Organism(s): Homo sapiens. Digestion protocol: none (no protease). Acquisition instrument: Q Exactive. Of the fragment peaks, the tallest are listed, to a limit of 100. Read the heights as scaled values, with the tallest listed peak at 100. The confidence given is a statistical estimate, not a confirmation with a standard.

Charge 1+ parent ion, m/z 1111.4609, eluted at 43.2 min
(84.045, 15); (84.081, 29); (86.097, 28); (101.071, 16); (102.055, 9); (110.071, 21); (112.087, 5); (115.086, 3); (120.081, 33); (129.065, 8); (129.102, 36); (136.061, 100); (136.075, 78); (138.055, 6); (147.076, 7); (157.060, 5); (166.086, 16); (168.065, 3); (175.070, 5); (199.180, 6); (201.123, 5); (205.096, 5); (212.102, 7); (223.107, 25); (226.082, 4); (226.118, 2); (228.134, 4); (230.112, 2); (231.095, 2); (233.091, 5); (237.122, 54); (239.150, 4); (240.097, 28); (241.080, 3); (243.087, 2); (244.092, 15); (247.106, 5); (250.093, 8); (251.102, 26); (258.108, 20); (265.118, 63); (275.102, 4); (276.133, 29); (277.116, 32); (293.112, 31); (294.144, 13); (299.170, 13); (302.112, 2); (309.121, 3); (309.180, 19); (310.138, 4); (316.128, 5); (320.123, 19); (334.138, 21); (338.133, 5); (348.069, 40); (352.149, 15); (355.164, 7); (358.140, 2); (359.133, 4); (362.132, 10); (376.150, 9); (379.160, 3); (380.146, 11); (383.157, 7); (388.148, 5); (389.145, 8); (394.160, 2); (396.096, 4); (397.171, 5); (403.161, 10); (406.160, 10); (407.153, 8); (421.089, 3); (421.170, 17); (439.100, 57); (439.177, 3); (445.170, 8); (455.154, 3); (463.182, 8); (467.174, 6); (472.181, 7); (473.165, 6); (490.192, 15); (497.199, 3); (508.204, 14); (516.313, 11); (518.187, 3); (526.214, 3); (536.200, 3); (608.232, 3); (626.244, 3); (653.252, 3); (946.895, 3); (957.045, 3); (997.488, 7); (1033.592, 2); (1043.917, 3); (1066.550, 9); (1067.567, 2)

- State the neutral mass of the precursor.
  1110.454 Da, found by subtracting 1.00728 from the m/z and multiplying the difference by 1.

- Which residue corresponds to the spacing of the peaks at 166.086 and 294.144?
  Gap of 128.058 observed, consistent with residue mass 128.059 for glutamine (Q).

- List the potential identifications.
  TYSSSYEQF - 99%

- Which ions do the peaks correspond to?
  * 84.045 = Imm-E-H2O
* 101.071 = Imm-Q
* 102.055 = Imm-E
* 120.081 = Imm-F
* 136.075 = Imm-Y
* 166.086 = y1
* 237.122 = a2
* 265.118 = b2
* 276.133 = y2-H2O
* 294.144 = y2
* 320.123 = int YSS-H2O
* 338.133 = int YSS
* 352.149 = b3
* 362.132 = int SYE-H2O
* 380.146 = int SYE
* 421.170 = b4-H2O
* 439.177 = b4
* 467.174 = int SSYE
* 508.204 = b5-H2O
* 526.214 = b5

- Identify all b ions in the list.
  b2, b3, b4 and b5.

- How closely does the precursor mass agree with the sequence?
  By calculation the m/z is 1111.4578, which means an error of +2.7 ppm.

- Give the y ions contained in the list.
  y1 and y2.